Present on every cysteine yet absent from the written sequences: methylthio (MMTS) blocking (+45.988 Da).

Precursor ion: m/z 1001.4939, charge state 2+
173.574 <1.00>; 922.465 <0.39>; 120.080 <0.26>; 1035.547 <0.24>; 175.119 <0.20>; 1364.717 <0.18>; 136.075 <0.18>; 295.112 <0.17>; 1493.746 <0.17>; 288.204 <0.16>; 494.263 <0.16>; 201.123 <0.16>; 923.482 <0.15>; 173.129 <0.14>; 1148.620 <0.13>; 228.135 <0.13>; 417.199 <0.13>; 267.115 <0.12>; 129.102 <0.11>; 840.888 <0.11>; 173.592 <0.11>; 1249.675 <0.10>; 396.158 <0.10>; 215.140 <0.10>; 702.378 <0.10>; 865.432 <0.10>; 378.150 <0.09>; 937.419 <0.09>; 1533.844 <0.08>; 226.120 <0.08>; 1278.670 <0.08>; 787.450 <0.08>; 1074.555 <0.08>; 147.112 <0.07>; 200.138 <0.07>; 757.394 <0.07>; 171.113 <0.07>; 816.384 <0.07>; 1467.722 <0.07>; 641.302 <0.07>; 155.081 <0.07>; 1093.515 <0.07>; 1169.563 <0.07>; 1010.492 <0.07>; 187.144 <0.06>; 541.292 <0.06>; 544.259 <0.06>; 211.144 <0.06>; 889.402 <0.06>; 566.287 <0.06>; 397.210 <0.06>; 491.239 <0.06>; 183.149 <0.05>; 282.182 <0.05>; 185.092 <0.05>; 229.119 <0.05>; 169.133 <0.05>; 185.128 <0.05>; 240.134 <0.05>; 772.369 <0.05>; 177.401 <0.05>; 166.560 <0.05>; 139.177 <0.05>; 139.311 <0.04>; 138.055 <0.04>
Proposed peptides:
1. M(ox)FTLEDTLLGYIADDLR, probability 99%
Mods: oxidation on M1 | Formula: C89H140N20O30S | Calculated monoisotopic mass: 2000.9765 Da | Bonds covered: 12 of 16 | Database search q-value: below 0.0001 | Protein match: ADP-ribosyl cyclase/cyclic ADP-ribose hydrolase 1 (Cd38, P56528) | Location: 146-162 | Protein's organism: Mus musculus | Order not shown by the fragments: M1-F2, I12-D15
Matched peaks: y1 175.119, y2 288.204, y6 702.378, y7 865.432, y8 922.465, y9 1035.547, y10 1148.620, y11 1249.675, y12 1364.717, y13 1493.746, b2 295.112, b3 396.158, b3-H2O 378.150, b4-H2O 491.239, a2 267.115, immonium F 120.080, immonium Y 136.075

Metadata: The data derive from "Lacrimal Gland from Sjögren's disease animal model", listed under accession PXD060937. Origin (species): Mus musculus. The sample: material: lacrimal gland; strain: BALB/c; health: healthy control; time: 38 weeks of age; extract: urea lysate, S-Trap tryptic digest. Protease used: trypsin. Instrument = Orbitrap Fusion ETD; fragmentation = HCD.